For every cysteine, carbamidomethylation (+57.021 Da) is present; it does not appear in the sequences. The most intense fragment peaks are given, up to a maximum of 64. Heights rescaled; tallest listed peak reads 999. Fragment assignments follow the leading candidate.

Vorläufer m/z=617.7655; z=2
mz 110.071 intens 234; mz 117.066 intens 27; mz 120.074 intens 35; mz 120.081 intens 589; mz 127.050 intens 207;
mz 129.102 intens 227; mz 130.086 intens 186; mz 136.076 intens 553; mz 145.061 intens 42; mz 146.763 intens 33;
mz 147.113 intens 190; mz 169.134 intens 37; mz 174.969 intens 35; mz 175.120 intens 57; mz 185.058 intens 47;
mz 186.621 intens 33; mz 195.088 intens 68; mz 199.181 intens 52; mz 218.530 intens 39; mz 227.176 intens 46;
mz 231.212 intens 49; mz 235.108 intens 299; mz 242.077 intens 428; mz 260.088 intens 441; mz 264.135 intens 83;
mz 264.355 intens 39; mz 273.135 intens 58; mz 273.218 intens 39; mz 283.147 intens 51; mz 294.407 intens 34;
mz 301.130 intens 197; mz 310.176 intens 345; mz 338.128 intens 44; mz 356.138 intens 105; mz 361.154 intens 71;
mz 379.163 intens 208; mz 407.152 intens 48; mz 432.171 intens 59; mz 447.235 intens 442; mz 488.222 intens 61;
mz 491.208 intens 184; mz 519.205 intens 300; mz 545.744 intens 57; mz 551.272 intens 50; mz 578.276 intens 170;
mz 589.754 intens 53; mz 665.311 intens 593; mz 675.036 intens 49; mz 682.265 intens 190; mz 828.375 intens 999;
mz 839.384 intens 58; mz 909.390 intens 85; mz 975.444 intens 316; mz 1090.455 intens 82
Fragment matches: y1 +K (147.113), y2 +Y (310.176), y3 +H (447.235), y4 +M (578.276), y5 +S (665.311), y6 +Y (828.375), y7 +F (975.444), y7++ (488.222), y8 +D (1090.455), y8++ (545.744), b2 +GS (145.061), b3 +D (260.088), b4 +F (407.152), y1-H2O (129.102), y1-NH3 (130.086), b2-H2O (127.050), b3-H2O (242.077), a2 (117.066), a4 (379.163), int(HY-CO) (273.135), int(HY) (301.130), int(SMH-H2O) (338.128), int(SMH) (356.138), int(MHY) (432.171), int(YSMH) (519.205), Imm-H (110.071), Imm-F (120.081), Imm-Y (136.076)
Putative IDs:
  GSDFYSMHYK [99%]
Theoretical neutral mass: 1233.5125 Da
Precursor error: +3.2 ppm
Explained intensity: 80%
Cleavages seen: 8 of 9
Neutral mass: 1233.516 Da
Order not shown by the fragments: G1-S2

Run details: Organism(s): Homo sapiens. For these spectra the fragmentation method was HCD.